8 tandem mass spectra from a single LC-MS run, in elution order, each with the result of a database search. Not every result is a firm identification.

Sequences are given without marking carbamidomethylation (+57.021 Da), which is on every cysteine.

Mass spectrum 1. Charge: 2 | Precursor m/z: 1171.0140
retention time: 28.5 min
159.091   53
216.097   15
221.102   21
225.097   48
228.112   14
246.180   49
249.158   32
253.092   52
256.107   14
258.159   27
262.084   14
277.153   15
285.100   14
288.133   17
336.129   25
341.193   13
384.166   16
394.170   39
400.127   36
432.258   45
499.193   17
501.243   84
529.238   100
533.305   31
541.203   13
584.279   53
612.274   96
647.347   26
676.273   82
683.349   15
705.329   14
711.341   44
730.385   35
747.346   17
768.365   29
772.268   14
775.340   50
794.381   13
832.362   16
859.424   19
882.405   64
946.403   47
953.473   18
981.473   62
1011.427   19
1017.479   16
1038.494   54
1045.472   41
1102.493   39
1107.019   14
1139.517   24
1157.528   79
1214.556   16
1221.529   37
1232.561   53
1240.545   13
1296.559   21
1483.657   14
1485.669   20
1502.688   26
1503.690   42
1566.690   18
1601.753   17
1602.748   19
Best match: YIDHM[Oxidation]VGNVGWNEM[Dioxidation]NTWVK
Confidence: weak
Also possible: YIDHM[Oxidation]VGNVGW[Dioxidation]NEMNTWVK (very weak)
Taxon: Flavobacterium johnsoniae
Precursor neutral mass: 2340.013 Da
Peak assignments for the first candidate:
159.091  immonium W
246.180  y2
249.158  a2
277.153  b2
384.166  internal-HM[Oxidation]V
400.127  internal-DHM[Oxidation]
432.258  y3
499.193  internal-DHM[Oxidation]V
501.243  a4
529.238  b4
533.305  y4
612.274  b5-CH4SO
647.347  y5
676.273  b5
711.341  b6-CH4SO
747.346  a6
768.365  b7-CH4SO
775.340  b6
832.362  b7
882.405  b8-CH4SO
946.403  b8
981.473  b9-CH4SO
1017.479  a9
1038.494  b10-CH4SO
1045.472  b9
1102.493  b10
1221.529  y9-H2O
1296.559  y10
1566.690  y13

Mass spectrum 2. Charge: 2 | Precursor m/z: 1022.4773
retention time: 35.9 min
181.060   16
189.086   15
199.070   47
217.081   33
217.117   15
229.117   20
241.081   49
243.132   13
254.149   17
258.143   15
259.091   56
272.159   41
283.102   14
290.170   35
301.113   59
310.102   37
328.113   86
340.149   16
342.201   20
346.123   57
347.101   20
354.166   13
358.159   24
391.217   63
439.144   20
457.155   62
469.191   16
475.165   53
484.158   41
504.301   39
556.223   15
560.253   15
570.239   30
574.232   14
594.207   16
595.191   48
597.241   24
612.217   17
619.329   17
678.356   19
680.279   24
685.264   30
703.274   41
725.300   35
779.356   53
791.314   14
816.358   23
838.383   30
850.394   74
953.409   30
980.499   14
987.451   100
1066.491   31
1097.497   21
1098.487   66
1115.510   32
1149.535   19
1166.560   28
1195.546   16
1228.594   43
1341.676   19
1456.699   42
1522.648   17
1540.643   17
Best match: ESEEIDLIQHACDITE[Methyl]K
Confidence: strong
Cleavages seen: 14 of 16
Taxon: Flavobacterium johnsoniae
Precursor neutral mass: 2042.940 Da
Peak assignments:
189.086  a2
199.070  b2-H2O
217.081  b2
229.117  internal-ID
241.081  internal-EE-H2O
243.132  internal-EI
259.091  internal-EE
272.159  y2-H2O
290.170  y2
328.113  b3-H2O
340.149  internal-EID-H2O
342.201  internal-IDL
346.123  b3
347.101  internal-ACD
358.159  internal-EID
391.217  y3
457.155  b4-H2O
475.165  b4
484.158  internal-HACD
504.301  y4
570.239  b5-H2O
619.329  y5
685.264  b6-H2O
703.274  b6
779.356  y6
816.358  b7
850.394  y7
987.451  y8
1097.497  y9-H2O
1098.487  y9-NH3
1115.510  y9
1228.594  y10
1341.676  y11
1456.699  y12
1522.648  b13-H2O
1540.643  b13

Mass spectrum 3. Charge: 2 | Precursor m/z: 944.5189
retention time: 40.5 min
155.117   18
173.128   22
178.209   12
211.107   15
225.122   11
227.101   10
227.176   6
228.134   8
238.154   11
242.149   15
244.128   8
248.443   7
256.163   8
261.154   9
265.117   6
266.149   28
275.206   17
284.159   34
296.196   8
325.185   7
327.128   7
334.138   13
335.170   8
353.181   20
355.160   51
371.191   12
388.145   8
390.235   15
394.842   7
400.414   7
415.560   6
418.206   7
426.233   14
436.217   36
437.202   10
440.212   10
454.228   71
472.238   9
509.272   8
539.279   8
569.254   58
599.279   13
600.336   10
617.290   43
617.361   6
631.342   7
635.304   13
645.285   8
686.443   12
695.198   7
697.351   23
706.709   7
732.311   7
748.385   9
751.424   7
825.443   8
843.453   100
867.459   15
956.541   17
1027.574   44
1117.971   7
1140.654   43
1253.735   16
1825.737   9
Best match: [Acetyl]-LQSTYILALPEQVDKK
Confidence: strong
Cleavages seen: 11 of 15
Taxon: Flavobacterium johnsoniae
Precursor neutral mass: 1887.023 Da
Peak assignments:
227.101  internal-PE
227.176  internal-IL
228.134  internal-QV
244.128  internal-DK
256.163  a2
265.117  internal-TY
266.149  b2-H2O
275.206  y2
284.159  b2
353.181  b3-H2O
355.160  internal-PEQ
371.191  b3
390.235  y3
454.228  b4-H2O
472.238  b4
569.254  internal-PEQVD
600.336  y5-NH3
617.290  b5-H2O
617.361  y5
635.304  b5
697.351  internal-PEQVDK
748.385  b6
825.443  y7-H2O
843.453  y7
956.541  y8
1027.574  y9
1140.654  y10
1253.735  y11

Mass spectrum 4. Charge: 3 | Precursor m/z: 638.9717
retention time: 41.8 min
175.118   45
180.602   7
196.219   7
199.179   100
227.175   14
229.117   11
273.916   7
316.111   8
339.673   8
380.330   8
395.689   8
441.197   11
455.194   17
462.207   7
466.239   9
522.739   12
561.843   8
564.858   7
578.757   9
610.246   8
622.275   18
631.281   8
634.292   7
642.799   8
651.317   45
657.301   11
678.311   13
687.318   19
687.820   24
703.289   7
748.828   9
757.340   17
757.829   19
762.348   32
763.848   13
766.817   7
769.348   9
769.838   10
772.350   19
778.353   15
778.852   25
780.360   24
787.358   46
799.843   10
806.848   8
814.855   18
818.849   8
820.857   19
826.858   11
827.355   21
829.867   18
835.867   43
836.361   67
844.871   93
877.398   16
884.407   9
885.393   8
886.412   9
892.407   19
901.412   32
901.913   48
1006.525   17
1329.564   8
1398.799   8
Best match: IIDAEISELIEGQYQR plus a calcium ion in place of two protons (+37.947 Da), site not determined
Confidence: strong
Taxon: Flavobacterium johnsoniae
Precursor neutral mass: 1913.893 Da
Peak assignments:
175.118  y1
199.179  a2
227.175  b2
229.117  internal-ID
316.111  internal-DAE
466.239  y3
634.292  y5-NH3
651.317  y5
678.311  y11-H2O²⁺
687.318  y11²⁺
687.820  y11²⁺ M+1
762.348  y6-H2O
778.353  y13-H2O²⁺
778.852  y13-NH3²⁺
780.360  y6
787.358  y13²⁺
835.867  y14-H2O²⁺
836.361  y14-NH3²⁺
844.871  y14²⁺
892.407  y15-H2O²⁺
901.412  y15²⁺
901.913  y15²⁺ M+1
1006.525  y8

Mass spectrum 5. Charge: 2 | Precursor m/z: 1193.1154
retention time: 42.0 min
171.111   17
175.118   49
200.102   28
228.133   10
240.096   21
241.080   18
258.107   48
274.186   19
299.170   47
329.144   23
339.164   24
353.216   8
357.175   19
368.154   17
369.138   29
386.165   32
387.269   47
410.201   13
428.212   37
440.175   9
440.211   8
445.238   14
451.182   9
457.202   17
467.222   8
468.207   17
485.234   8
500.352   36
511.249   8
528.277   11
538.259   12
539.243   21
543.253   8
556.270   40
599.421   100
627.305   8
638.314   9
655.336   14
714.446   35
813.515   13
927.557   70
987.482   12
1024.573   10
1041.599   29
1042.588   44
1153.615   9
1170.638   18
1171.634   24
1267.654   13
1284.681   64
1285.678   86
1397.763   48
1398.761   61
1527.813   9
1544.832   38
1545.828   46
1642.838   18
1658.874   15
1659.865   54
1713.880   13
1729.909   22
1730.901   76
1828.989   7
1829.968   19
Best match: VAQEQVAN[Deamidated]FINENNVDVILVR
Confidence: weak
Also possible: VAQEQVANFIN[Deamidated]ENNVDVILVR (very weak); VAQEQVANFINEN[Deamidated]NVDVILVR (very weak)
Taxon: Flavobacterium johnsoniae
Precursor neutral mass: 2384.216 Da
Peak assignments for the first candidate:
171.111  b2
175.118  y1
200.102  internal-AQ
228.133  internal-QV
240.096  internal-QE-H2O
258.107  internal-QE
274.186  y2
299.170  b3
329.144  internal-AQE
339.164  internal-EQV-H2O
357.175  internal-EQV
368.154  internal-QEQ-H2O
386.165  internal-QEQ
387.269  y3
410.201  b4-H2O
428.212  b4
457.202  internal-AQEQ
485.234  internal-QEQV
500.352  y4
528.277  a5
538.259  b5-H2O
539.243  b5-NH3
556.270  b5
599.421  y5
638.314  b6-NH3
655.336  b6
714.446  y6
813.515  y7
927.557  y8
1024.573  y9-NH3
1041.599  y9
1153.615  y10-NH3
1170.638  y10
1171.634  y10 M+1
1267.654  y11-NH3
1284.681  y11
1285.678  y11 M+1
1397.763  y12
1398.761  y12 M+1
1527.813  y13-NH3
1544.832  y13
1545.828  y13 M+1
1642.838  y14-NH3
1659.865  y14
1713.880  y15-NH3
1730.901  y15
1829.968  y16

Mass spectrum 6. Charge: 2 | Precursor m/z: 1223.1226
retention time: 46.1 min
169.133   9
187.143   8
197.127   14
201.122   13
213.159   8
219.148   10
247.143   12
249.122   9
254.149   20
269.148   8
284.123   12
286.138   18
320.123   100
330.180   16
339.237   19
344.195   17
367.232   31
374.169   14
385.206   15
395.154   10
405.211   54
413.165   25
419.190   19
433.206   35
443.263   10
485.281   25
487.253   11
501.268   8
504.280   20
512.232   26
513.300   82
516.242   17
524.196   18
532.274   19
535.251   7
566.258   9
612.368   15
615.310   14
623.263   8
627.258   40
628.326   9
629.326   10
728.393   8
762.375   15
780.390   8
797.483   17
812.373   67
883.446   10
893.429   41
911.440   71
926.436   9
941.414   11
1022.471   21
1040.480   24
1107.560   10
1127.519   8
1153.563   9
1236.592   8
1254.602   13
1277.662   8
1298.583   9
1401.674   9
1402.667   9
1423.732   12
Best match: FGDIVFTIEPADEVDGKVPVGLQ
Confidence: strong
Cleavages seen: 9 of 22
Taxon: Flavobacterium johnsoniae
Precursor neutral mass: 2444.231 Da
Peak assignments:
254.149  internal-PVG
284.123  internal-PAD
286.138  internal-GDI
320.123  b3
367.232  internal-PVGL
385.206  internal-GDIV
405.211  a4
413.165  internal-EPAD
433.206  b4
504.280  a5
512.232  internal-PADEV
513.300  y5
532.274  b5
612.368  y6
627.258  internal-PADEVD
628.326  y12²⁺
762.375  b7-H2O
780.390  b7
797.483  y8
1423.732  y14

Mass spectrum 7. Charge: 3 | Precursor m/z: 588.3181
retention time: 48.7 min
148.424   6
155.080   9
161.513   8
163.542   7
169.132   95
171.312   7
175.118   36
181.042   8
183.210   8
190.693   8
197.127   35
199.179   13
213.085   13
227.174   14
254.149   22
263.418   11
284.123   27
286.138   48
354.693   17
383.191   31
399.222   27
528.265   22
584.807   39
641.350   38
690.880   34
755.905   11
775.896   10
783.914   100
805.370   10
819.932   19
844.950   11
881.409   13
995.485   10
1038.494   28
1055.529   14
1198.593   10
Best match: [Delta:H(2)C(2)]-VAGEVLIAFETEFRR
Confidence: strong
Cleavages seen: 8 of 14
Taxon: Flavobacterium johnsoniae
Precursor neutral mass: 1761.932 Da
Peak assignments:
169.132  a2
175.118  y1
197.127  b2
199.179  internal-LI-CO
227.174  internal-LI
254.149  b3
286.138  internal-GEV
354.693  y5²⁺
383.191  b4
399.222  internal-GEVL
528.265  y8²⁺
584.807  y9²⁺
641.350  y10²⁺
690.880  y11²⁺
783.914  y13²⁺
1038.494  y8-NH3
1055.529  y8

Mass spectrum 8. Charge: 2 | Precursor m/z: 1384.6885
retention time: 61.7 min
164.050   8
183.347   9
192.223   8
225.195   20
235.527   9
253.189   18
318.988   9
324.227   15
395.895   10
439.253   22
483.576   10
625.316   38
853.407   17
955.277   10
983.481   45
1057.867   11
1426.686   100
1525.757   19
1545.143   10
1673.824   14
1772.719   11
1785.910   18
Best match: [Delta:H(2)C(2)]-LLADEGMNILFVPFLTDTQNAYTR
Confidence: weak
Precursor neutral mass: 2767.362 Da
Peak assignments:
225.195  a2
253.189  b2
324.227  b3
439.253  b4
625.316  b6
853.407  y7
983.481  b9
1426.686  y12
1525.757  y13
1785.910  y15

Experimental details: The sample was sourced from Flavobacterium johnsoniae UW101. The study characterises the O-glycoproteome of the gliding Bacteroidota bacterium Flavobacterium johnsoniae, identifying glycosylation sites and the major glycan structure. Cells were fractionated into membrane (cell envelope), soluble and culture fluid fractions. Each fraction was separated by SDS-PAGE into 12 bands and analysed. Conditions of this sample: strain: UW101; material: soluble fraction; extract: SDS-PAGE gel bands, trypsin digest. The proteins were cleaved with trypsin. The measurements were made on Orbitrap Fusion Lumos.